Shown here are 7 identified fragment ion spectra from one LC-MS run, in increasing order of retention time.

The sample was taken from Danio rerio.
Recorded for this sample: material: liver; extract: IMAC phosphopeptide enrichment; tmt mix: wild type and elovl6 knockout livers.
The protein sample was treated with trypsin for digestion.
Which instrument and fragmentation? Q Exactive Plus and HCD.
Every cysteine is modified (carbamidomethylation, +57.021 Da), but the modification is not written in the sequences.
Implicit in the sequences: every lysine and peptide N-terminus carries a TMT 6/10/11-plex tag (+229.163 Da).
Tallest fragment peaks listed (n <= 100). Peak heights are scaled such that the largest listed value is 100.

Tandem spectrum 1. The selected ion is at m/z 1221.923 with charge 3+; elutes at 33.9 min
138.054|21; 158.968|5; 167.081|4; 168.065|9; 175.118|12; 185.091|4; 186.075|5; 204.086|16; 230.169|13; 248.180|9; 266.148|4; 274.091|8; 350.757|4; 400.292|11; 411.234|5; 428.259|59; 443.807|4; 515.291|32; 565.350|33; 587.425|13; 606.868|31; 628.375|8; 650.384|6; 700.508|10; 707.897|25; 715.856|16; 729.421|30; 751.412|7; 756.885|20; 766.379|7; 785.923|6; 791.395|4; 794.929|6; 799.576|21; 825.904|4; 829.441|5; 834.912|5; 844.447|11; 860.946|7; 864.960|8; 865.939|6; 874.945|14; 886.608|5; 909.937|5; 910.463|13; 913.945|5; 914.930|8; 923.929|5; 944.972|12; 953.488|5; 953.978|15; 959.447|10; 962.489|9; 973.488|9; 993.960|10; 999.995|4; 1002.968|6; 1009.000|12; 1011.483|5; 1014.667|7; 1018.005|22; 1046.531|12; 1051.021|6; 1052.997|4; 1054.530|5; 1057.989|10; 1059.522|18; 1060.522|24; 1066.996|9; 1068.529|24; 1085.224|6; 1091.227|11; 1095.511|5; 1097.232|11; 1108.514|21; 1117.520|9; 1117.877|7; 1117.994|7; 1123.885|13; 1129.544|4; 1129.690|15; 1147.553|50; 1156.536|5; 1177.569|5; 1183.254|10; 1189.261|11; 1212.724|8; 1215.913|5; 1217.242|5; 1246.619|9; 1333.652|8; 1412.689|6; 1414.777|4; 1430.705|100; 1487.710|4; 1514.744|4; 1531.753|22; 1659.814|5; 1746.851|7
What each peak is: 1430.705 y14, 428.259 y4, 1147.553 y11, 565.350 b6++, 515.291 y5, 606.868 b7-H3PO4++, 729.421 y7, 707.897 b9-H3PO4++, 1060.522 y10, 1068.529 b16-H3PO4++, 1531.753 y15, 1018.005 b15-H3PO4++, 1108.514 b16-H2O++, 799.576 b3, 756.885 b9++, 715.856 y14++, 953.978 b14-H3PO4++, 1129.690 b6, 874.945 b12-H3PO4++, 910.463 b13-H3PO4++, 587.425 b1, 230.169 intact tag, 175.118 y1, 844.447 y8, 400.292 b3++, 1189.261 parent-H3PO4+++, 700.508 b2, 1057.989 b15-H2O++, 959.447 b13++, 993.960 b14-H2O++, 1246.619 y12, 1066.996 b15++, 1117.520 b16++, 973.488 y9, 914.930 b12-H2O++, 1333.652 y13, 1212.724 b7-H3PO4, 628.375 y6, 751.412 b10-H3PO4++, 1014.667 b5, 766.379 y15++, 1746.851 y17, 794.929 b11-H3PO4++, 650.384 b8-H3PO4++, 1412.689 y14-H2O, 1002.968 b14++, 923.929 b12++, 886.608 b4, 834.912 b11-H2O++, 411.234 y4-NH3, 1659.814 y16, 1215.913 parent-H2O+++, 791.395 b10-H2O++, 1414.777 b9-H3PO4, 1129.544 y11-H2O, 185.091 internal-PS, 167.081 internal-PS-H2O, 350.757 b2++, 443.807 b4++
ID: KLVSQDT(+79.97)SDSSCASQTPSVSSEDTLSPGVR, probability 90% / KLVSQDTS(+79.97)DSSCASQTPSVSSEDTLSPGVR, probability 5%
These differ only in where the modification sits.
PTMs: phosphorylation on T7 | Calculated mass: 3662.7388 Da | Intensity explained: 74% | Organism: Danio rerio

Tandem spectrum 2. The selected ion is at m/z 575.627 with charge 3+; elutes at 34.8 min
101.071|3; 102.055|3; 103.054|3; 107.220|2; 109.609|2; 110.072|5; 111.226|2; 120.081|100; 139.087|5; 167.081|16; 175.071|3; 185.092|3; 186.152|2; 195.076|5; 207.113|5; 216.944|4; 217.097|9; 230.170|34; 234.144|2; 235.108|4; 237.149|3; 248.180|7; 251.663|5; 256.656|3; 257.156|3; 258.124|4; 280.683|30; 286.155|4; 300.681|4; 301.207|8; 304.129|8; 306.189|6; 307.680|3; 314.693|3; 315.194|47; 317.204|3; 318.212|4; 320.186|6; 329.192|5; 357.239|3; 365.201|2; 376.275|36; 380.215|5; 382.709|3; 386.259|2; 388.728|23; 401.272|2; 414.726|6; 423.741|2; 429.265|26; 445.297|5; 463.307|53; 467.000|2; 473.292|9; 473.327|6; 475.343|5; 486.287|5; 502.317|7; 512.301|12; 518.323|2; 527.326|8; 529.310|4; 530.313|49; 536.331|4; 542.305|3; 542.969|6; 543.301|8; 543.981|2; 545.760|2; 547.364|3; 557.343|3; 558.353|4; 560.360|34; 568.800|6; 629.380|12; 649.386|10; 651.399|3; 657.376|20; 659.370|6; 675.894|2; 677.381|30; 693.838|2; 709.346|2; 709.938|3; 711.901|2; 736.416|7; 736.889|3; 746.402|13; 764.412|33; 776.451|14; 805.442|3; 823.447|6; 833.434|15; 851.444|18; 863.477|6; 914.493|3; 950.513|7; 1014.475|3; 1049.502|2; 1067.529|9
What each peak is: 120.081 immonium F, 463.307 y2, 530.313 b3, 315.194 y4-H3PO4++, 376.275 y1, 560.360 y3, 230.170 intact tag, 764.412 b5, 280.683 y3++, 677.381 b4, 429.265 b2, 388.728 y5-H3PO4++, 851.444 b6, 167.081 internal-PS-H2O, 833.434 b6-H2O, 776.451 y5-H3PO4, 746.402 b5-H2O, 629.380 y4-H3PO4, 512.301 b3-H2O, 649.386 a4, 217.097 internal-FS-H2O, 1067.529 b8-H3PO4, 301.207 b1, 543.301 parent-H3PO4+++ isotope, 950.513 y7-H3PO4, 736.416 a5, 502.317 a3, 823.447 a6, 863.477 y6-H3PO4, 659.370 b4-H2O, 542.969 parent-H3PO4+++, 445.297 y2-H2O, 207.113 internal-FS-CO, 235.108 internal-FS, 101.071 immonium Q, 185.092 internal-PS, 175.071 internal-SS, 401.272 a2, 709.346 y4-H2O
ID: AQTFSSFS(+79.97)PSK, probability 99%
PTMs: phosphorylation on S8 | Calculated mass: 1723.8588 Da | Intensity explained: 74% | Organism: Danio rerio

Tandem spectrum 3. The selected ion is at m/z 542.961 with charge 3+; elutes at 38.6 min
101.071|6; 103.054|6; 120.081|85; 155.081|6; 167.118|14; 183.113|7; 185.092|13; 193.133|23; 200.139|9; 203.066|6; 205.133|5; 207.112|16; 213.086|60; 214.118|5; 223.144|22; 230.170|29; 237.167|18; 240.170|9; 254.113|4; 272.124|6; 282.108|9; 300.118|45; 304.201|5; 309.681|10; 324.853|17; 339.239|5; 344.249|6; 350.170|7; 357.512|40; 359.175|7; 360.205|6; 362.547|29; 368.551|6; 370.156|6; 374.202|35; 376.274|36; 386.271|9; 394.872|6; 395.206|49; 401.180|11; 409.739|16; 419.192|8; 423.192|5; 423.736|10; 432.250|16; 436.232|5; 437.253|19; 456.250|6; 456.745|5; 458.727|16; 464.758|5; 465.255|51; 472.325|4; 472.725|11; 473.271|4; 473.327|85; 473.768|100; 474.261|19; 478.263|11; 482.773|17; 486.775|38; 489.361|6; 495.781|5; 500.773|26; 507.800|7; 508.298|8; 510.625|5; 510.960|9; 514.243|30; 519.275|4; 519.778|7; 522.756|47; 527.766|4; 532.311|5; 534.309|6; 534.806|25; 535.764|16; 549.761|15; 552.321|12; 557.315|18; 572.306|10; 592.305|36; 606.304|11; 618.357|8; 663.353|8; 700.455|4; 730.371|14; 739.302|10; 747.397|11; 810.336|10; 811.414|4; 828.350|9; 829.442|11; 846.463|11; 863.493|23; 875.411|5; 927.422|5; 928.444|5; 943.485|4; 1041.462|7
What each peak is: 473.327 y2, 376.274 y1, 230.170 intact tag, 237.167 y2++, 730.371 b5-H3PO4, 829.442 b6-H3PO4, 810.336 b5-H2O, 739.302 b4-H2O, 572.306 b3-H3PO4, 828.350 b5, 1041.462 b7, 927.422 b6, 943.485 b7-H3PO4, 700.455 y4
ID: CS(+79.97)ISAVNLPK, probability 85%
PTMs: phosphorylation on S2 | Calculated mass: 1625.8618 Da | Intensity explained: 16% | Organism: Danio rerio

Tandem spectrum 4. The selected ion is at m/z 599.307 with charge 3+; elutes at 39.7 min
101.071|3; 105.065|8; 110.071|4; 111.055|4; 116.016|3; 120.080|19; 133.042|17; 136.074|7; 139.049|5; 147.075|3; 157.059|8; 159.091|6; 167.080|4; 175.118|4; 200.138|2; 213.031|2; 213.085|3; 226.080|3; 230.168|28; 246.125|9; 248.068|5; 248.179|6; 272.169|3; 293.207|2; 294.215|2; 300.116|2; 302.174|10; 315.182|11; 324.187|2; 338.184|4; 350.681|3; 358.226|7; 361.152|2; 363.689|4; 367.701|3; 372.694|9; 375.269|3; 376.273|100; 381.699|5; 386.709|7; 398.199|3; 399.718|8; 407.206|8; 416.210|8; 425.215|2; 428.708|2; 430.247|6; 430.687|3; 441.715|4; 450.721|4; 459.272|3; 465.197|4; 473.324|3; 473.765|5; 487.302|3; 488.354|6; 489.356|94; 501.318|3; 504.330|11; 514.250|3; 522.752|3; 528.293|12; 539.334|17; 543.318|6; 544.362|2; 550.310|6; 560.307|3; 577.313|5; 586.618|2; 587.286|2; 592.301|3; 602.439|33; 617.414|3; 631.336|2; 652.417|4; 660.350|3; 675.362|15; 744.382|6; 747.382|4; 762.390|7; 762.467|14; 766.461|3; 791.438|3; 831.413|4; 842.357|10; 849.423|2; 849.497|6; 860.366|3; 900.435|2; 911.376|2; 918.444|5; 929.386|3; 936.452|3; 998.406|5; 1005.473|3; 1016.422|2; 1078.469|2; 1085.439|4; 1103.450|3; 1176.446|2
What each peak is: 376.273 y1, 489.356 y2, 602.439 y3, 230.168 intact tag, 120.080 immonium F, 133.042 immonium C(cam), 675.362 b4-H3PO4, 762.467 y4, 528.293 b3-H3PO4, 842.357 b5-H2O, 358.226 b1, 762.390 b5-H3PO4, 849.497 y5, 248.068 internal-SC, 101.071 immonium Q, 860.366 b5, 459.272 b2, 936.452 b7-H3PO4, 929.386 b6-H2O, 1016.422 b7-H2O, 293.207 y3-NH3++, 1176.446 b8-H2O, 361.152 internal-SCL, 849.423 b6-H3PO4
ID: QTS(+79.97)FSSSCLLK, probability 98%
PTMs: phosphorylation on S3 | Calculated mass: 1794.8993 Da | Intensity explained: 54% | Organism: Danio rerio

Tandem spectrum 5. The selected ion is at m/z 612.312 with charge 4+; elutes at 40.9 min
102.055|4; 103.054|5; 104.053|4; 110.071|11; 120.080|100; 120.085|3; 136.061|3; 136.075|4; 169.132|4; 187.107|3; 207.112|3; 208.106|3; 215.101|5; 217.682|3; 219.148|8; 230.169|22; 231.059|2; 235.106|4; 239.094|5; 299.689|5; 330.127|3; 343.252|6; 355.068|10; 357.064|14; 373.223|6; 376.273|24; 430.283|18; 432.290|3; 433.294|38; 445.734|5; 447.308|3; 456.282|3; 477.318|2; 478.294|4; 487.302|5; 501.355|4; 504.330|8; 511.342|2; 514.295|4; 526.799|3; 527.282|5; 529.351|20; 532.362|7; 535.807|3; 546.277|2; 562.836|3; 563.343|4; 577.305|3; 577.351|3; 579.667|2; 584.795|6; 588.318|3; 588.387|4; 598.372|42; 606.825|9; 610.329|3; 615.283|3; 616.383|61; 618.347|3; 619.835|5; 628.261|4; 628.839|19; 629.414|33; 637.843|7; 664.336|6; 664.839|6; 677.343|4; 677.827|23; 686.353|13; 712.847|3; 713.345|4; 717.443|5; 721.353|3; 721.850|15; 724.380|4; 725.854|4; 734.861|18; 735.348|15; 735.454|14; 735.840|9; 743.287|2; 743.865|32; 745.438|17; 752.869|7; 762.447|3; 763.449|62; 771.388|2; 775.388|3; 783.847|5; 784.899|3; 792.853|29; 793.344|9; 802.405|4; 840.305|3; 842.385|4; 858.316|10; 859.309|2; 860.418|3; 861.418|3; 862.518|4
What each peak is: 120.080 immonium F, 763.449 b5, 616.383 b4, 598.372 b4-H2O, 433.294 y2, 629.414 y4, 743.865 y12-H3PO4++, 792.853 y12++, 376.273 y1, 677.827 y10++, 230.169 intact tag, 529.351 b3, 628.839 y10-H3PO4++, 430.283 b2, 745.438 b5-H2O, 735.454 a5, 686.353 y11-H3PO4++, 532.362 y3, 584.795 y8++, 343.252 b1, 527.282 y7++, 215.101 internal-VD, 783.847 y12-H2O++, 235.106 internal-SF, 501.355 a3, 842.385 y13++, 862.518 b6, 588.387 a4, 102.055 immonium E, 478.294 y7-H3PO4++, 535.807 y8-H3PO4++, 207.112 internal-SF-CO, 860.418 b14-H3PO4++, 187.107 internal-SV, 775.388 b12++, 330.127 internal-VDD, 231.059 internal-DD, 511.342 b3-H2O
ID: LSVSFVDDGEDRTS(+79.97)PVGK, probability 85% / LSVSFVDDGEDRT(+79.97)SPVGK, probability 10%
These differ only in where the modification sits.
PTMs: phosphorylation on S14 | Calculated mass: 2445.2194 Da | Intensity explained: 67% | Organism: Danio rerio

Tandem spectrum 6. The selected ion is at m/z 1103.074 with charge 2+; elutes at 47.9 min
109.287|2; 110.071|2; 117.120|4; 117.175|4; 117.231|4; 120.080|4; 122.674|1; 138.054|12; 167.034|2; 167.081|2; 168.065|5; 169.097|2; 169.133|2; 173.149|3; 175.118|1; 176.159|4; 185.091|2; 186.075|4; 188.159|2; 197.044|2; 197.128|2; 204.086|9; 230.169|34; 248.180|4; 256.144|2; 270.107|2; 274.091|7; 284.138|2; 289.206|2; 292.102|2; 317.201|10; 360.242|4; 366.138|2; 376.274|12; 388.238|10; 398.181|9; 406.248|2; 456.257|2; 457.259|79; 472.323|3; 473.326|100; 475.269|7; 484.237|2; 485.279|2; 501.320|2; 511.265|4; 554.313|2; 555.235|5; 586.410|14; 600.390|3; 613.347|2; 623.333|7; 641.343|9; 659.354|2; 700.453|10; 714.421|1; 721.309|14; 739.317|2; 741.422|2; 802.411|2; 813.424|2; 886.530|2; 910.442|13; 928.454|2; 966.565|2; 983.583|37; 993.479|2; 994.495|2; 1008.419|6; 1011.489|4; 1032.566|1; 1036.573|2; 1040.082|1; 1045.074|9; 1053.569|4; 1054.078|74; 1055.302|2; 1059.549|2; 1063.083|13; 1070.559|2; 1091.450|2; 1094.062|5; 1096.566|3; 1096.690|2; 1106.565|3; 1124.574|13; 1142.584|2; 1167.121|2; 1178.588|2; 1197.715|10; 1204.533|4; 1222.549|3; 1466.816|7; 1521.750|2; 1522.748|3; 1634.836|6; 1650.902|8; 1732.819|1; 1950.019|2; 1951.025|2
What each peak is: 473.326 y2, 457.259 b3-H3PO4, 1054.078 parent-H3PO4++, 983.583 y6, 230.169 intact tag, 721.309 b5-H2O, 586.410 y3, 910.442 b8-H3PO4, 1124.574 b10-H3PO4, 376.274 y1, 700.453 y4, 388.238 b2, 317.201 b1, 1197.715 y8, 641.343 b5-H3PO4, 398.181 internal-PWN, 1650.902 y13, 1466.816 y11, 1634.836 b14-H3PO4, 1008.419 b8, 1094.062 parent-H2O++, 555.235 b3, 1204.533 b10-H2O, 1011.489 b9-H3PO4, 511.265 internal-LPWN, 360.242 a2, 1222.549 b10, 1522.748 b13-H3PO4 isotope, 739.317 b5, 289.206 a1, 284.138 internal-PW, 1521.750 b13-H3PO4, 256.144 internal-PW-CO, 1091.450 b9-H2O, 966.565 y6-NH3, 185.091 internal-PS, 886.530 y5, 167.081 internal-PS-H2O, 554.313 b4-H3PO4, 270.107 internal-PGD, 484.237 internal-PGDTL, 1732.819 b14
ID: SAS(+79.97)PSPGDTLPWNLPK, probability 99%
PTMs: phosphorylation on S3 | Calculated mass: 2204.1284 Da | Intensity explained: 75% | Organism: Danio rerio

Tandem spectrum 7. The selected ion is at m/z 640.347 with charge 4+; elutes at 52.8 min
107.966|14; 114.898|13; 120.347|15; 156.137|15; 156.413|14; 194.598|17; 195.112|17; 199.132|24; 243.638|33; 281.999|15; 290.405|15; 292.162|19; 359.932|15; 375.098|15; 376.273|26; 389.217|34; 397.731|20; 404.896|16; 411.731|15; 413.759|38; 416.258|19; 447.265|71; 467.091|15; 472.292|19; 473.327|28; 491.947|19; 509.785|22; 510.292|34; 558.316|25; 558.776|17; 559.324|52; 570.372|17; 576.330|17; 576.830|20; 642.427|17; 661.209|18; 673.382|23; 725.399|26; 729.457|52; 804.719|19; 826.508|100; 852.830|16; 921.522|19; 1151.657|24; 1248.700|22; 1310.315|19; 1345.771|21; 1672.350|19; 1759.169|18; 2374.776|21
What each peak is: 826.508 y7, 559.324 b3, 729.457 y6, 413.759 y7++, 389.217 internal-PPPP, 725.399 b5-H3PO4, 1151.657 y10, 673.382 y12++, 1248.700 y11, 576.830 y10++ isotope, 416.258 y3, 921.522 b7-H3PO4, 292.162 internal-PPP, 472.292 b2, 642.427 y5, 576.330 y10++
ID: ELSPS(+79.97)PVPPPPPPMPSLLQLR, probability 98%
PTMs: phosphorylation on S5 | Calculated mass: 2557.3582 Da | Intensity explained: 42% | Organism: Danio rerio